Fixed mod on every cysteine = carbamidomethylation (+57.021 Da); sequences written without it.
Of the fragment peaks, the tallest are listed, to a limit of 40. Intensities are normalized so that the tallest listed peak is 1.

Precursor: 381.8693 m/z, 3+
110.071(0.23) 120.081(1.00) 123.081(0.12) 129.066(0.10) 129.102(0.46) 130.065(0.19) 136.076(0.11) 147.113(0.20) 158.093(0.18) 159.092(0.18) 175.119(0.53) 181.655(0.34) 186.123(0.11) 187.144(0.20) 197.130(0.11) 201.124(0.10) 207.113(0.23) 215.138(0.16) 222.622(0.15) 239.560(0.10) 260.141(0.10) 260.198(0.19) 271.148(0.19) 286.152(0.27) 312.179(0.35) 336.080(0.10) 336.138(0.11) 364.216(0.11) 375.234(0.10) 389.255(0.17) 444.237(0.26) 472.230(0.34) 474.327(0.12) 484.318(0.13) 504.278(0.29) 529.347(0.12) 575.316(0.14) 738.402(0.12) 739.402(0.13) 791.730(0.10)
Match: REWPADTIR
Match confidence: high
Alternative assignments: nothing close
Modified residues: none; Molecular formula: C50H78N16O15; Calculated mass: 1142.5833 Da; Error: +2.5 ppm; Explained intensity: 30%; Bond coverage: 6 of 8; Residues the ladder does not order: R1-E2, T7-I8
Fragment annotation: 175.12: y1+ | 389.26: y3+ | 504.28: y4+ | 575.32: y5+ | 286.15: b2+ | 472.23: b3+ | 158.09: y1-NH3+ | 186.12: y3-H2O++ | 444.24: a3+ | 159.09: imm(W)

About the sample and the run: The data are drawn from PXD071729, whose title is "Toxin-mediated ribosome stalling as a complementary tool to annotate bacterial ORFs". Taxonomy: Mycobacterium tuberculosis H37Rv. For digestion, trypsin was used. Instrument | Orbitrap Eclipse.